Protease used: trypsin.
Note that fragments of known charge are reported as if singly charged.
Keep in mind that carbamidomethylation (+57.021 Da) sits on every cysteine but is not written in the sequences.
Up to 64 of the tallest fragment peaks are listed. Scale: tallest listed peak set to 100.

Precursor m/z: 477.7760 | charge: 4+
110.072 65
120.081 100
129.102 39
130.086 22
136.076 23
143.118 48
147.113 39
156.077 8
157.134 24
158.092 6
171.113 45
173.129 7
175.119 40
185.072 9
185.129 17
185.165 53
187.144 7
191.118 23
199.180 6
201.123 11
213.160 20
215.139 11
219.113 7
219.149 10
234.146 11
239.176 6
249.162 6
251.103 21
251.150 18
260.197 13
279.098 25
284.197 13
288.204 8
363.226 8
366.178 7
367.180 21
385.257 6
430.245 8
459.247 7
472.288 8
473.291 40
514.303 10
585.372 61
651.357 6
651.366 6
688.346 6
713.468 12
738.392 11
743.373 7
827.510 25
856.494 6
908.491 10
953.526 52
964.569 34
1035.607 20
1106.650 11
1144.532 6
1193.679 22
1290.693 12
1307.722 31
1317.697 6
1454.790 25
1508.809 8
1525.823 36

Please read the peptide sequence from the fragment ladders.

The precursor ion (m/z 477.7760, charge 4+) has a neutral mass of 1907.075 Da.

Here is the y series, read from the C-terminus and starting from water plus a proton (19.018):
y1 175.119: +156.101 = R
y2 288.204: +113.085 = L/I
y 585.372: +297.168 = an open gap
y 713.468: +128.096 = K
y 827.510: +114.042 = N
y 964.569: +137.059 = H
y 1035.607: +71.038 = A
y 1106.650: +71.043 = A
y 1193.679: +87.029 = S
y 1307.722: +114.043 = N
y 1454.790: +147.068 = F
y 1525.823: +71.033 = A
Step from the last y ion to MH+: 382.26 = an open gap

Beginning at a proton (1.007), read the b ions from the N-terminus:
b2 171.113: +170.106 = possibly A + V, or G + L/I
b3 284.197: +113.084 = L/I

Across the two ladders, b 284.197 to the complement of y 1525.823: 99.07 = V

These steps get as far as {170.106}LVAFNSAAHNK{297.168}LR, leaving the gaps open. Any L could be I.

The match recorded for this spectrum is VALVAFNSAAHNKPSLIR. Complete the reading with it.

Gap 170.106 -> VA (170.106)
Gap 297.168 -> PSL (297.169)
Peptide mass: 1907.074 Da (calculated).

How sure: almost certain
Peak assignments:
m/z 110.072: imm H
m/z 120.081: imm F
m/z 143.118: a2
m/z 157.134: int AL-CO
m/z 158.092: y1-NH3
m/z 171.113: b2
m/z 173.129: int SL-CO
m/z 175.119: y1
m/z 185.129: int AL
m/z 185.165: int LV-CO
m/z 191.118: int AF-CO
m/z 201.123: int SL
m/z 213.160: int LV
m/z 219.113: int AF
m/z 284.197: b3
m/z 288.204: y2
m/z 585.372: y5
m/z 713.468: y6
m/z 827.510: y7
m/z 964.569: y8
m/z 1035.607: y9
m/z 1106.650: y10
m/z 1193.679: y11
m/z 1290.693: y12-NH3
m/z 1307.722: y12
m/z 1454.790: y13
m/z 1508.809: y14-NH3
m/z 1525.823: y14